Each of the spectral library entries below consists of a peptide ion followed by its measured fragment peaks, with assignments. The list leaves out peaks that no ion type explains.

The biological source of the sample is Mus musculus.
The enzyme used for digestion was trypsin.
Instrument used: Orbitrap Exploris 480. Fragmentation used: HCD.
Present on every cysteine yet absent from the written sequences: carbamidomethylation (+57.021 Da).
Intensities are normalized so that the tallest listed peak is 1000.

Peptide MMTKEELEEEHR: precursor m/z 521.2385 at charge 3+
110.071, 275 imm. H
156.592, 62 y2^2+
175.119, 349 y1
212.107, 65 y3-H2O^2+
212.140, 72 TK-H2O internal
230.149, 240 TK internal
235.093, 638 a2
263.088, 170 b2
276.630, 122 y4-H2O^2+
312.178, 413 y2
350.155, 72 y5^2+
441.221, 231 y3
552.255, 89 y4-H2O
570.263, 587 y4
590.780, 63 y9-H2O^2+
591.280, 89 y9-NH3^2+
599.789, 389 y9^2+
641.310, 161 y10-H2O^2+
650.312, 1000 y10^2+
681.296, 125 y5-H2O
699.306, 647 y5
706.829, 195 y11-H2O^2+
707.325, 196 y11-NH3^2+
715.833, 850 y11^2+
750.318, 193 b6
795.363, 523 y6-NH3
923.417, 86 y7-H2O
941.433, 293 y7
1052.466, 110 y8-H2O
1070.476, 626 y8
Reliability: 0.99